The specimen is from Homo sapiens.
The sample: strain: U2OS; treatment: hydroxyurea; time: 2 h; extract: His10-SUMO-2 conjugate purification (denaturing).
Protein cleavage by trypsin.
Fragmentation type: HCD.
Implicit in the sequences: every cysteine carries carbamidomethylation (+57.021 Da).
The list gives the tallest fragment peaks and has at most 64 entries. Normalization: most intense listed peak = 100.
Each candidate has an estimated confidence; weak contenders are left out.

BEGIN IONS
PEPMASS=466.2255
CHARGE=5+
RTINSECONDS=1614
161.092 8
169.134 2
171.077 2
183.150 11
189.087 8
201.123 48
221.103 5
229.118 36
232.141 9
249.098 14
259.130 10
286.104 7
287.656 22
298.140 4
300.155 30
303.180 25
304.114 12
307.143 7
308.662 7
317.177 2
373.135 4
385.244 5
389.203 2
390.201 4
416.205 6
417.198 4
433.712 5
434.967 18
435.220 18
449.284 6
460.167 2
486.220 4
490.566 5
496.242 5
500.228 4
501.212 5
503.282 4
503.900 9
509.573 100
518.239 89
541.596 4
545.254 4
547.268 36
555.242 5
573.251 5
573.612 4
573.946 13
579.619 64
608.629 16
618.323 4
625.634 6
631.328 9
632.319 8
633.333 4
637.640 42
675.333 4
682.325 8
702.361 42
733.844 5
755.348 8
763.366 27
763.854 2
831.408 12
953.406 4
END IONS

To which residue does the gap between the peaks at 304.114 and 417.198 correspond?
Taking the difference yields 113.084, in agreement with leucine or isoleucine (L/I), residue mass 113.084.

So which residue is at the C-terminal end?
Arginine, R.

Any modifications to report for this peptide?
None to report.

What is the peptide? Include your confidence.
TSDISSPIGSHREEQEGREGR
How sure: almost certain

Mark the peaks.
[(509.57, "y_13^3"), (579.62, "y_15^3"), (201.12, "internal IS"), (637.64, "y_17^3"), (547.27, "y_14^3"), (229.12, "internal DI"), (287.66, "y_5^2"), (608.63, "y_16^3"), (304.11, "b_3"), (831.41, "y_7"), (232.14, "y_2"), (161.09, "a_2"), (189.09, "b_2"), (755.35, "y_13-NH3^2"), (286.10, "b_3-H2O"), (416.21, "y_7^2"), (490.57, "y_12^3"), (573.25, "b_6-H2O"), (417.20, "b_4"), (486.22, "b_5-H2O"), (675.33, "y_18^3"), (545.25, "y_9^2"), (171.08, "b_2-H2O"), (763.85, "y_13^2"), (389.20, "a_4")]

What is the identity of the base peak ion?
m/z 509.573 is assigned as y_13^3, that is, the last 13 residues (GSHREEQEGREGR), charge 3+.

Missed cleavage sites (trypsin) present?
2 left uncut: after R12 and R18.

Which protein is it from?
Zinc finger protein Rlf (RLF, Q13129), residues 1268 to 1288.

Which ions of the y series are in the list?
y2, y5, y7, y9, y12, y13, y14, y15, y16, y17 and y18.